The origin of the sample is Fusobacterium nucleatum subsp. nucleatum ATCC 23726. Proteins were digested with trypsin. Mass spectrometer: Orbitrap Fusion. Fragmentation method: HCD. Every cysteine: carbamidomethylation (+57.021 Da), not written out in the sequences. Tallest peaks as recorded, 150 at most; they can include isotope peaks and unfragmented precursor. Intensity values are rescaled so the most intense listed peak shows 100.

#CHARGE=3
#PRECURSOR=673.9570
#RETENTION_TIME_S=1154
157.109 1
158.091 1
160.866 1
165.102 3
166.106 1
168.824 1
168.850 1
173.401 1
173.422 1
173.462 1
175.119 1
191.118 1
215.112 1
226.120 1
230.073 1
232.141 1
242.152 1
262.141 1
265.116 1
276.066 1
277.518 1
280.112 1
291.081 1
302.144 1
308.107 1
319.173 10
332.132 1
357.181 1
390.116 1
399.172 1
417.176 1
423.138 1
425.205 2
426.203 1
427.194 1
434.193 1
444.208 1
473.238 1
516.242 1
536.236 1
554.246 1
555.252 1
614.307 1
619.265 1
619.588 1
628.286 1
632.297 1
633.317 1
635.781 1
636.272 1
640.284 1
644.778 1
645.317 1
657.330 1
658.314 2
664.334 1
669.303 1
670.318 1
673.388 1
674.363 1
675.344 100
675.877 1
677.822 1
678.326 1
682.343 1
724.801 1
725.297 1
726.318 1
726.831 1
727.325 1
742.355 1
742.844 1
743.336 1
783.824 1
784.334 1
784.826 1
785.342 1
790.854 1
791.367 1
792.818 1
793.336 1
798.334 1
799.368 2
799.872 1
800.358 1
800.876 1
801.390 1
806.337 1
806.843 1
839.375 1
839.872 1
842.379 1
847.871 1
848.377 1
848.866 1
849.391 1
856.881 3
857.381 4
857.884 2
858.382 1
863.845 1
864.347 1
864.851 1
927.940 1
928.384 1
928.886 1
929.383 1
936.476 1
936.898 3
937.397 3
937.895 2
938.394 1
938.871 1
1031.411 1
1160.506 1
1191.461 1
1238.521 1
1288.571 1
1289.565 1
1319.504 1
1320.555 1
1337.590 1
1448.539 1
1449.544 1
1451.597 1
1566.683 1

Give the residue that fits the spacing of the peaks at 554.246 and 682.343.
Between the peaks lies a gap of 128.097, matching lysine (K), for which the residue mass is 128.095.

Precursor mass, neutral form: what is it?
It is 2018.849 Da, since (m/z − 1.00728) × 3 gives that value.

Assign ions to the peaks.
y2+ = 262.141 | a2+ = 280.112 | b2+ = 308.107 | b3+ = 423.138 | y3+ = 425.205 | y4-H2O+ = 536.236 | y4+ = 554.246 | y4+ 13C = 555.252 | y9++ = 628.286 | y5-H2O+ = 664.334 | y10++ = 677.822 | y10++ 13C = 678.326 | y5+ = 682.343 | b11-H2O++ = 724.801 | b11-NH3++ = 725.297 | y11++ = 742.355 | y12-NH3++ = 790.854 | b12++ = 798.334 | y12++ = 799.368 | y12++ 13C = 799.872 | y6+ = 842.379 | y13-H2O++ = 847.871 | y13-NH3++ = 848.377 | y13++ = 856.881 | y13++ 13C = 857.381 | y13++ 13C2 = 857.884 | y13++ 13C3 = 858.382 | b14-H2O++ = 928.384 | b14-H2O++ 13C = 928.886 | b14-H2O++ 13C2 = 929.383 | y14++ = 936.898 | y14++ 13C = 937.397 | y14++ 13C2 = 937.895 | y14++ 13C3 = 938.394

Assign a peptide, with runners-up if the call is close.
FCDNEVREQCKEYDK 99%

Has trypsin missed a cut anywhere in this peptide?
No cut occurred after R7 and K11, so the count is 2.

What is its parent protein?
Acyl-CoA dehydrogenase, C-terminal domain protein (acdA, D5REL3), residues 19 to 33.

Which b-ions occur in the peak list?
b2, b3 and b12.

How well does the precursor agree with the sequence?
Calculated m/z 673.9560 implies an error of +1.5 ppm.